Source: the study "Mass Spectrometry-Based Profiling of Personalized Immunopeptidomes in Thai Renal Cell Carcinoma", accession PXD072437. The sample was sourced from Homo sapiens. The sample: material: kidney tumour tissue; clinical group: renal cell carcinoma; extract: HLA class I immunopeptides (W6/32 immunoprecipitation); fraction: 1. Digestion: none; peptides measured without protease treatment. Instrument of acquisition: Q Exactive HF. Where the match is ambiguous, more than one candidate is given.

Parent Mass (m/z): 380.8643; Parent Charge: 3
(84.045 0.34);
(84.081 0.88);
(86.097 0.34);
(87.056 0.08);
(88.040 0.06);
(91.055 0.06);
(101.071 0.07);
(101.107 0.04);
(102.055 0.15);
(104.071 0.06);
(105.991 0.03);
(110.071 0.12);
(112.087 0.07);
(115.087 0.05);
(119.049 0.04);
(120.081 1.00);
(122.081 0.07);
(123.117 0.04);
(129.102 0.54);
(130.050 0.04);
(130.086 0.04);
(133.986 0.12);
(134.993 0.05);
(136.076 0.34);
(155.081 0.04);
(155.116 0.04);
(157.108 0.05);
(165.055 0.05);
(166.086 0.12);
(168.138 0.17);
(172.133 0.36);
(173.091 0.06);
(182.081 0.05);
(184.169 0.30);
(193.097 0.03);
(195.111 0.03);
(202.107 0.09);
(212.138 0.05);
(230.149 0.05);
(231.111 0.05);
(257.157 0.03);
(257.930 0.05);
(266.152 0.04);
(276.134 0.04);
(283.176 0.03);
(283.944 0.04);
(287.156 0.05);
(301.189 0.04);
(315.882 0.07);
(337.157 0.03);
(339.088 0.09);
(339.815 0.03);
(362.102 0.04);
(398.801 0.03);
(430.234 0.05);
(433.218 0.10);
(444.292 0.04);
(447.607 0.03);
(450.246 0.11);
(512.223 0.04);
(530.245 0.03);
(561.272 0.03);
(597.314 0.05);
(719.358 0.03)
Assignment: KTAENFRQF
Assignment confidence: 0.99
Mods: none; Explained intensity: 45%; Bonds covered: 6 of 8; From protein: Peptidyl-prolyl cis-trans isomerase H (PPIH, O43447); Organism: Homo sapiens; Precursor neutral mass: 1139.571 Da
Peak annotations:
166.086	y1
450.246	y3
597.314	y4
230.149	b2
301.189	b3
430.234	b4
276.134	y2-H2O
433.218	y3-NH3
212.138	b2-H2O
283.176	b3-H2O
101.107	a1
84.045	immonium E-H2O
84.081	immonium K-NH3
87.056	immonium N
101.071	immonium Q
102.055	immonium E
112.087	immonium R-NH3
120.081	immonium F